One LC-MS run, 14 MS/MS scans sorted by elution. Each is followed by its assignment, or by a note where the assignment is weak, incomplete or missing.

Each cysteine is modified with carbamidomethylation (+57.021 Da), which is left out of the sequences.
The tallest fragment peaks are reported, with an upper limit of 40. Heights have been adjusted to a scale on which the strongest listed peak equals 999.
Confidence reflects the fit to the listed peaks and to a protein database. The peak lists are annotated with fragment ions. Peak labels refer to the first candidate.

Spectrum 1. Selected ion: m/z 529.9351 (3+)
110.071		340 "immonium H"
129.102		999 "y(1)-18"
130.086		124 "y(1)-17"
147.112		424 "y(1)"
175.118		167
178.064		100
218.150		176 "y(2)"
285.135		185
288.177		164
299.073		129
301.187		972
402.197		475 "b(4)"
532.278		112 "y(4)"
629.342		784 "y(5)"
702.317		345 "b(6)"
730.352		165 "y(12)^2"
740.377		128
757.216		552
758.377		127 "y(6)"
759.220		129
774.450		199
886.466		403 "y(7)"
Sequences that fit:
* KGTDYHKQ[+0.9840]PWQAK | 98%
Mods: deamidation on Q8 | Share of listed intensity explained: 62% | Protein: Complement factor B (CFB, P00751) | Protein positions: 486-498

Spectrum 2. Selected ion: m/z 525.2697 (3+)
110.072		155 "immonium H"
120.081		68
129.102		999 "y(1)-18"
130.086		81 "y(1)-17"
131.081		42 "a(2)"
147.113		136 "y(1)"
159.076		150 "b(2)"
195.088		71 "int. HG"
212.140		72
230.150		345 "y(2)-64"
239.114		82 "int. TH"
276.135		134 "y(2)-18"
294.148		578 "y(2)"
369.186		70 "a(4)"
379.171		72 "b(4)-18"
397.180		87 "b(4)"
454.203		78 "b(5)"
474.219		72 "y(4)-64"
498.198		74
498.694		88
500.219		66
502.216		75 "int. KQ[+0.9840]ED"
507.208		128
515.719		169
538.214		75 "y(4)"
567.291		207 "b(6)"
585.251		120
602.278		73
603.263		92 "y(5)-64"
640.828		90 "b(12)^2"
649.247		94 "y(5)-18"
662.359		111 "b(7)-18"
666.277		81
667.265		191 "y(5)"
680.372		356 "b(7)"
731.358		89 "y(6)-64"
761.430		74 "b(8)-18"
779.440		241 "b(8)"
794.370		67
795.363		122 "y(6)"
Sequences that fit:
* TGTHGLLVKQ[+0.9840]EDM[+15.9949]K | 85%
* TGTHGLLVKQEDM[+15.9949]K selected as M+1 | 5%
Mods: deamidation on Q10 and oxidation on M13 | Share of listed intensity explained: 83% | Protein: Alpha-2-macroglobulin (A2M, P01023) | Protein positions: 508-521

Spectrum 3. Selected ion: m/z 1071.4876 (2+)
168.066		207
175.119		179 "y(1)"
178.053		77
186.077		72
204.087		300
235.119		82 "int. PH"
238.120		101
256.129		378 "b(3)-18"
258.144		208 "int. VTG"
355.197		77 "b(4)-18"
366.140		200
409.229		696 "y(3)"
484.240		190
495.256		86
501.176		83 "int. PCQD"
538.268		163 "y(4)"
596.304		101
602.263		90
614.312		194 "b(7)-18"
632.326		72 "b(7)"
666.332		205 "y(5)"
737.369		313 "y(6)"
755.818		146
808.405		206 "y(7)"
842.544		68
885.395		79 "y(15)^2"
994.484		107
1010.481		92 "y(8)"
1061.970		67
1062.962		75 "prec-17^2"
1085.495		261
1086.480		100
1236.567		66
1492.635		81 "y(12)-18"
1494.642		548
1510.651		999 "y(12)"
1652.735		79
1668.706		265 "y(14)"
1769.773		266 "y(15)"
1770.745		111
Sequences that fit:
* ATTVTGTPCQDW[+15.9949]AAQEPHR | 65%
* ATTVTGTP[+15.9949]CQDWAAQEPHR | 5%
* anything else | 30%

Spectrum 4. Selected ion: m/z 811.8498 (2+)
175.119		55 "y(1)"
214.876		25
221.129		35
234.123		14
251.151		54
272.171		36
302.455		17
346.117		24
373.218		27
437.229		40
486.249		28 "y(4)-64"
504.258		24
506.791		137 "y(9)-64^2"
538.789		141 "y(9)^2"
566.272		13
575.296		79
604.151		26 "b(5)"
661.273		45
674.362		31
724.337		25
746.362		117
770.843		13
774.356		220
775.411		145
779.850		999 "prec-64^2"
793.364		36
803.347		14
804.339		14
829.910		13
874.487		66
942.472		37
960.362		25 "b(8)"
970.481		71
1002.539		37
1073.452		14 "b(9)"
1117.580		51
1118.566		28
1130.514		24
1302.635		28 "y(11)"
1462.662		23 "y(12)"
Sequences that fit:
* CCQ[-17.0265]DGVTRLPM[+15.9949]MR | 20%
* CCQ[-17.0265]DGVTRLPMM[+15.9949]R | 15%
* anything else | 65%

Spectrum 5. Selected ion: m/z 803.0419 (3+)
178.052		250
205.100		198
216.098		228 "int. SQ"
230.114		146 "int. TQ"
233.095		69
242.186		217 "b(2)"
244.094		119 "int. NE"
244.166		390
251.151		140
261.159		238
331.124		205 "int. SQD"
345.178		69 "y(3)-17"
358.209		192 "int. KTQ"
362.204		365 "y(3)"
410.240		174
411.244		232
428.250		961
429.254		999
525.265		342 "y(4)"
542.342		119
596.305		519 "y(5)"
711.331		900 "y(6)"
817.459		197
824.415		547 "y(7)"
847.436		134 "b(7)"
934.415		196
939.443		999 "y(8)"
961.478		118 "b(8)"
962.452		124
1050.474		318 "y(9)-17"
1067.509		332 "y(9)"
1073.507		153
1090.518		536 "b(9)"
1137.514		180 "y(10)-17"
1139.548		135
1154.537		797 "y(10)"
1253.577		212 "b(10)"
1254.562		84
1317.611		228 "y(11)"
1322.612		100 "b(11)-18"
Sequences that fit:
* LKTQFNN[+0.9840]NEYSQDLDAYNTK | 35%
* LKTQ[+0.9840]FNNNEYSQDLDAYNTK | 35%
* LKTQFN[+0.9840]NNEYSQDLDAYNTK | 25%
Protein: Apolipoprotein B-100 (APOB, P04114) | Protein positions: 1983-2002

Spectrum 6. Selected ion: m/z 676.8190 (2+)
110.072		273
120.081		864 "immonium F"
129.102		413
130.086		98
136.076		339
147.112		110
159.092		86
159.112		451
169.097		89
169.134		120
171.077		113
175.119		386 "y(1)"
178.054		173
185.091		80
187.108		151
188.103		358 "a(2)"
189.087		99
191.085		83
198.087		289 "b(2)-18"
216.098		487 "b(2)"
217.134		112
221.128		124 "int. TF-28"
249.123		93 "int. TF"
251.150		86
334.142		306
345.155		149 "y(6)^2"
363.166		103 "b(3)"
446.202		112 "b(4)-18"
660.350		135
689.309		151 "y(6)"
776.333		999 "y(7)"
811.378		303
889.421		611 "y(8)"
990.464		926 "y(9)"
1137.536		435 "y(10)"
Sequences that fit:
* NTFTLSCD[-18.0106]GSLR | 40%
* NTFTLS[-18.0106]CDGSLR | 25%
* NTFTLSCDGS[-18.0106]LR | 20%
Protein: Apolipoprotein B-100 (APOB, P04114) | Protein positions: 1416-1427

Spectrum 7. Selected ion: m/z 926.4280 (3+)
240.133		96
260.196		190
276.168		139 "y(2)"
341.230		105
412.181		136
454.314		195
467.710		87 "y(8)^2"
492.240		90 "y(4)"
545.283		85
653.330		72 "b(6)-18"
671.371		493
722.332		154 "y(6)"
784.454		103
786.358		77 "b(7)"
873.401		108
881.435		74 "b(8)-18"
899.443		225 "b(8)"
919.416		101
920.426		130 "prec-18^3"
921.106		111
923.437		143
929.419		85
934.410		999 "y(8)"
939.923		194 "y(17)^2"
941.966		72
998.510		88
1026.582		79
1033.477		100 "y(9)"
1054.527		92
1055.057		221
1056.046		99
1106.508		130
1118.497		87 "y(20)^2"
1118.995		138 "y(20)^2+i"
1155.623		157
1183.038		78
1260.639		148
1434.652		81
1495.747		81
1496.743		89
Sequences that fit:
* EGVQKEDIPPADLSDQVPDTESETR, carrying a sodium ion in place of a proton (+21.982 Da) at an undetermined site | 40%
* anything else | 60%

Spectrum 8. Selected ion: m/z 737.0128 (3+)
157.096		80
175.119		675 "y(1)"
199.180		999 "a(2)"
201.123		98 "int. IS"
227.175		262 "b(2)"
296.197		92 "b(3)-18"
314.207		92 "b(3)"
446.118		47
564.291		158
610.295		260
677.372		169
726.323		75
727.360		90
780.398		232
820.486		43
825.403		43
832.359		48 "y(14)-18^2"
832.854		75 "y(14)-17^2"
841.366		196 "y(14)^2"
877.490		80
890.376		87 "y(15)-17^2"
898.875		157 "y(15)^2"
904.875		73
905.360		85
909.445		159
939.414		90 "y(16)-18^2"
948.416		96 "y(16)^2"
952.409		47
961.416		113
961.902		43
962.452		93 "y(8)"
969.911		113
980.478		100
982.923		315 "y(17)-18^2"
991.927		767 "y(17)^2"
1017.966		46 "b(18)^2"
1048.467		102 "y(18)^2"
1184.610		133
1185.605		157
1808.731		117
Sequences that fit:
* LISVDTEHSNIYLQNGPDR and a calcium ion in place of two protons (+37.947 Da), position not fixed by the fragments | 40%
* anything else | 60%

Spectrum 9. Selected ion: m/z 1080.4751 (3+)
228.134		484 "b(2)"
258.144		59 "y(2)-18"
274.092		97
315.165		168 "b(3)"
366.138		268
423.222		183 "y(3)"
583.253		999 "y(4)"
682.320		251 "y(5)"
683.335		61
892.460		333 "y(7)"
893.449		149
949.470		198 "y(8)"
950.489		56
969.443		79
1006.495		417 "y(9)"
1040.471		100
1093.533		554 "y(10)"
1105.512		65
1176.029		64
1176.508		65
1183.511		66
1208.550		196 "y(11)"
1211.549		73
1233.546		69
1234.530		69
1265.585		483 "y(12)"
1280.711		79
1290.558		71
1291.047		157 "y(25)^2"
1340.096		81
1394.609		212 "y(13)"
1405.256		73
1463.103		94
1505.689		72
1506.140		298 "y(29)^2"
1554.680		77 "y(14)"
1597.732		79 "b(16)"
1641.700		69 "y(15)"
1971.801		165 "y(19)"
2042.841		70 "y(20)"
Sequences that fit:
* VQSTELCAGHLAGGTDSCQ[+0.9840]GDSGGPLVCFEK selected as M+1 | 90%
Mods: deamidation on Q19 | Share of listed intensity explained: 76% | Protein: Plasminogen (PLG, P00747) | Protein positions: 739-769

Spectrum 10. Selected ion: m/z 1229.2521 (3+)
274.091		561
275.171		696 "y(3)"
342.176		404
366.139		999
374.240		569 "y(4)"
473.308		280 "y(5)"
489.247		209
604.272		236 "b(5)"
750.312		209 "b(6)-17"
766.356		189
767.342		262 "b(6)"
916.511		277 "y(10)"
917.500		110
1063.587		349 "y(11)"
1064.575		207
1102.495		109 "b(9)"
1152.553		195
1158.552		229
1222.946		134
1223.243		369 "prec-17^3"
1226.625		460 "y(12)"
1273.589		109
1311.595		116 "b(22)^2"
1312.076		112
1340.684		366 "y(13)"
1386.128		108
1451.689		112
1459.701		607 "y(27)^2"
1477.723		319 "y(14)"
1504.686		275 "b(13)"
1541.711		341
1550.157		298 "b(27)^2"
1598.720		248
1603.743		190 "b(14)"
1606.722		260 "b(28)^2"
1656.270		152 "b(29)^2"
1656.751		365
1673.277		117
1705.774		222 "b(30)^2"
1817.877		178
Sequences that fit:
* NVQ[+0.9840]FNYPHTSVTDVTQNNFHNYFGGSEIVVAGK selected as M+1 | 35%
* NVQFN[+0.9840]YPHTSVTDVTQ[+0.9840]NNFHNYFGGSEIVVAGK | 20%
* NVQFN[+0.9840]YPHTSVTDVTQN[+0.9840]NFHNYFGGSEIVVAGK | 20%
* NVQFN[+0.9840]YPHTSVTDVTQNN[+0.9840]FHNYFGGSEIVVAGK | 15%
Protein: Inter-alpha-trypsin inhibitor heavy chain H2 (ITIH2, P19823) | Protein positions: 500-532

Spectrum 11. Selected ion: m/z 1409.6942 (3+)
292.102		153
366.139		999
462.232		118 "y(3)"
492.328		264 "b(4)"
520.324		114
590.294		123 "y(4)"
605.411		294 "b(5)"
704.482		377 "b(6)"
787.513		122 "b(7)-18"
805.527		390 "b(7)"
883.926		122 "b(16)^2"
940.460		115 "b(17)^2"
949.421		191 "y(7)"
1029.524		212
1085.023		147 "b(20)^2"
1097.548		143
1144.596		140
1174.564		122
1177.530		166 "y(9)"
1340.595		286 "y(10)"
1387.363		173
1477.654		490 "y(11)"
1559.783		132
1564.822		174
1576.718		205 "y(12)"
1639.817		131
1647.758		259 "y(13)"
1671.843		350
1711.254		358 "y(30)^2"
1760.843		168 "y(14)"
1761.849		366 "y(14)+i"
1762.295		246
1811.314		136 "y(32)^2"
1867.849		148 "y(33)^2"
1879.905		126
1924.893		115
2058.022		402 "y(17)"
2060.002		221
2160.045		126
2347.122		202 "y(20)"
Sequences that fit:
* LKHLIVTPSGCGEQN[+0.9840]MIGMTPTVIAVHYLDETEQWEK selected as M+1 | 55%
* LKHLIVTPSGCGEQ[+0.9840]NMIGMTPTVIAVHYLDETEQWEK selected as M+1 | 35%
Protein: Complement C3 (C3, P01024) | Protein positions: 1000-1036

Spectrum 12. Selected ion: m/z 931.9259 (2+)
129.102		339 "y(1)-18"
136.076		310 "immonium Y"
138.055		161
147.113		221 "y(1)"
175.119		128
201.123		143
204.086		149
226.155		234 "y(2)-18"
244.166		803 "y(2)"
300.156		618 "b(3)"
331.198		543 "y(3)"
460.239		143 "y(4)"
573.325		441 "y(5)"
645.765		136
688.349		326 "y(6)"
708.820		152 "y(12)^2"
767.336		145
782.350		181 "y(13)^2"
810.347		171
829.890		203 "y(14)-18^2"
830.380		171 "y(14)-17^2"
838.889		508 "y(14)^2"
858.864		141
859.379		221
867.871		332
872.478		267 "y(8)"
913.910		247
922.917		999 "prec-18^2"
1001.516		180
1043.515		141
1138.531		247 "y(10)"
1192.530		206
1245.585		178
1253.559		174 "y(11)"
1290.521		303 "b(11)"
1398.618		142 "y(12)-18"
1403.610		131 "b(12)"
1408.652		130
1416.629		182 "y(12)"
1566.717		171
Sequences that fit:
* ADLFYDVEALDLESPK with a potassium ion in place of a proton (+37.956 Da); the site is not settled | 90%
Protein: Histidine-rich glycoprotein (HRG, P04196) | Protein positions: 220-235

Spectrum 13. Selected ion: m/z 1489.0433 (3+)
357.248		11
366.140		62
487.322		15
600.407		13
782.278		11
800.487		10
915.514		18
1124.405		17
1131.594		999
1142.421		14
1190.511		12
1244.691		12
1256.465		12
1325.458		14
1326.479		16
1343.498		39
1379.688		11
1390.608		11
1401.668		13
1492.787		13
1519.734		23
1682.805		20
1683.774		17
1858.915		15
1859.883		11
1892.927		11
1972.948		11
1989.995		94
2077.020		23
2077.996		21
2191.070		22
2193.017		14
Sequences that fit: none found

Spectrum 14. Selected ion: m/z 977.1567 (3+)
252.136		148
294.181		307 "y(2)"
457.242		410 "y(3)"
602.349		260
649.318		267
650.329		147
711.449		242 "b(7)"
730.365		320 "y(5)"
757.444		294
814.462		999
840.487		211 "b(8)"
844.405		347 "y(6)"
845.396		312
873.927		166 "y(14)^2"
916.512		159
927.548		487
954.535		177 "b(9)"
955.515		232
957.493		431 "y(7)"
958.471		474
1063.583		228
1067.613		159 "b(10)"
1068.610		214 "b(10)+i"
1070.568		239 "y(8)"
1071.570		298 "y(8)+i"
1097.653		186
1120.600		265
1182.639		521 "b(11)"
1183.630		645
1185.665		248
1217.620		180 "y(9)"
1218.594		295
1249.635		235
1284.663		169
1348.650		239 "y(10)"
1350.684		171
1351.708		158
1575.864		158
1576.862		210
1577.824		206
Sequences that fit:
* GLIKDALENIDPATQ[+0.9840]MM[+15.9949]ILNCIYFK selected as M+1 | 45%
* GLIKDALEN[+0.9840]IDPATQMM[+15.9949]ILNCIYFK selected as M+1 | 40%
* anything else | 15%
Protein: Heparin cofactor 2 (SERPIND1, P05546) | Protein positions: 272-296

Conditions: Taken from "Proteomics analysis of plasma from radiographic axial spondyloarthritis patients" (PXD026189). Derived from Homo sapiens. Plasma proteomics of biologic-naive axial spondyloarthritis patients before and during treatment with the TNF inhibitor adalimumab, sampled at baseline, day 3-5, week 2 and week 14. Patients were classified as responders or non-responders by ASAS20 at week 14 to find markers of treatment effect and response. Experimental condition: material: depleted plasma; treatment: adalimumab; clinical group: axial spondyloarthritis, non-responder. Proteins were cut into peptides with trypsin. Spectra from Q Exactive HF.